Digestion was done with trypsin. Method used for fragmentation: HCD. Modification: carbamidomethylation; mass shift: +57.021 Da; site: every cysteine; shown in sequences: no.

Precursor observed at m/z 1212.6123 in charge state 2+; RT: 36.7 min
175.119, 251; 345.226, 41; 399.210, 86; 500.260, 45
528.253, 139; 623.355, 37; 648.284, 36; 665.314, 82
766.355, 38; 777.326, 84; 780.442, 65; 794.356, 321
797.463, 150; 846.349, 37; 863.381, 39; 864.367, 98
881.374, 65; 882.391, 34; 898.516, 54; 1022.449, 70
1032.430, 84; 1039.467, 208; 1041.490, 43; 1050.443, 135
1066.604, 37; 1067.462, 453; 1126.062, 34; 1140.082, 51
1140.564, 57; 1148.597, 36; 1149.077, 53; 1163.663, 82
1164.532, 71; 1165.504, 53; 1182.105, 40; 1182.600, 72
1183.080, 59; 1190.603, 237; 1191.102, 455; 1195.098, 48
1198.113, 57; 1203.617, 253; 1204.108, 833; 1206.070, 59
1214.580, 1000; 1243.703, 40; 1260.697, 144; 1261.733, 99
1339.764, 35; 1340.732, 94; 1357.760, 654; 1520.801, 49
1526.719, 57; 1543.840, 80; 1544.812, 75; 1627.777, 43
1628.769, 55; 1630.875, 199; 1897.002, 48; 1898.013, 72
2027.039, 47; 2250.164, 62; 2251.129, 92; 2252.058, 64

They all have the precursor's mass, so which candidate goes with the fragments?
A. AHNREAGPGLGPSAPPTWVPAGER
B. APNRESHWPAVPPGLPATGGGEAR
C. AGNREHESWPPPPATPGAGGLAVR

Option: C; peptide: AGNREHESWPPPPATPGAGGLAVR.

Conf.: 99%
Interpreted peaks: y1 175.119, y3 345.226, b4 399.210, a5 500.260, b5 528.253, b6-NH3 648.284, b6 665.314, b7-NH3 777.326, y9-NH3 780.442, b7 794.356, y9 797.463, b8-H2O 863.381, b8-NH3 864.367, y10 898.516, a9 1039.467, b9-NH3 1050.443, y12 1066.604, b9 1067.462, y22-NH3++ 1140.082, y22++ 1148.597, y13 1163.663, b10 1164.532, p-H2O++ 1203.617, p-NH3++ 1204.108, y14-NH3 1243.703, y14 1260.697, y15-H2O 1339.764, y15-NH3 1340.732, y15 1357.760, b14 1526.719, y16 1543.840, b15 1627.777, b15 isotope 1628.769, y17 1630.875, y19 1897.002, y19 isotope 1898.013